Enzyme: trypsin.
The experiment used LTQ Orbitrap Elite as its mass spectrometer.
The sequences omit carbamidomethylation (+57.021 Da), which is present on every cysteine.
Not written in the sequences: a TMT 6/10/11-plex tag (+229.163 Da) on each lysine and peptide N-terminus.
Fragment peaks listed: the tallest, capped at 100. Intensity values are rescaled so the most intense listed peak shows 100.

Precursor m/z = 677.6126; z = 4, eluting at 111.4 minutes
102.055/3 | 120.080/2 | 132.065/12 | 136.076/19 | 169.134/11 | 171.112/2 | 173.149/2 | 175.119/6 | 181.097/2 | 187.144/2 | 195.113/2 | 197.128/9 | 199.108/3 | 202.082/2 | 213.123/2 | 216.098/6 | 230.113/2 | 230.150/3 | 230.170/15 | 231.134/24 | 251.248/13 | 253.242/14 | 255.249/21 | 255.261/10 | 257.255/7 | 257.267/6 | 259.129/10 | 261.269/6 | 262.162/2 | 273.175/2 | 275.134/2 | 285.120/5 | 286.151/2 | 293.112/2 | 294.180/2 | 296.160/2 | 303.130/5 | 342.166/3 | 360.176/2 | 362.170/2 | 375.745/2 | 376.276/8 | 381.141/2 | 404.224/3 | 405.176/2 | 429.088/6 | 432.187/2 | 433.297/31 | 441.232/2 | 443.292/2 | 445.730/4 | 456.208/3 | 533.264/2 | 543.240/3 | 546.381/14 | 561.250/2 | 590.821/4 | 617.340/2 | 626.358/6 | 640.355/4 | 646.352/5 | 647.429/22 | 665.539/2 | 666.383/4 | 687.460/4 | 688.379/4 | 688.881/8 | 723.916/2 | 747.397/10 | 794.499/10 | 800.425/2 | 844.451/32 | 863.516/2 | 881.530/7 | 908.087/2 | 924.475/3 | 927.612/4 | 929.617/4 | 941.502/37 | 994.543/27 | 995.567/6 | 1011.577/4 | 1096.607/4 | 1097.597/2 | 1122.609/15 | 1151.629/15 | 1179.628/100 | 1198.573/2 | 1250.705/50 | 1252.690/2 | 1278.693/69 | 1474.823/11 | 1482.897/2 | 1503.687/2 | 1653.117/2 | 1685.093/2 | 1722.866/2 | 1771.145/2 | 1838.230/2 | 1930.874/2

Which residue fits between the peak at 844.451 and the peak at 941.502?
The spacing of 97.051 matches proline (P), whose residue mass is 97.053.

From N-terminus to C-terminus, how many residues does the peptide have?
Length: 22 residues.

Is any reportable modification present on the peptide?
No modification to report.

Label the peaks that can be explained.
175.119 y1 +R, 404.224 y3 +TQ, 533.264 y4 +E, 646.352 y5 +L, 747.397 y6 +T, 844.451 y7 +P, 941.502 y8 +P, 443.292 b2 +GR, 375.745 b5²⁺ +PPL, 994.543 b7 +ED, 1122.609 b8 +Q, 1179.628 b9 +G, 1278.693 b10 +V, 688.379 b11²⁺ +P, 1474.823 b12 +V, 286.151 y2-NH3, 924.475 y8-NH3, 262.162 b3-NH3²⁺, 1151.629 a9, 1250.705 a10, 169.134 int. VP-CO, 171.112 int. PT-CO, 181.097 int. PT-H2O, 195.113 int. PP, 197.128 int. VP, 199.108 int. PT, 230.113 int. TQ, 293.112 int. YE, 296.160 int. PPT, 441.232 int. PTLE, 102.055 imm. E, 136.076 imm. Y, 230.170 cleaved tag

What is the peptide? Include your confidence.
#1 GRPPLEDQGVPVYEPPTLETQR (0.99)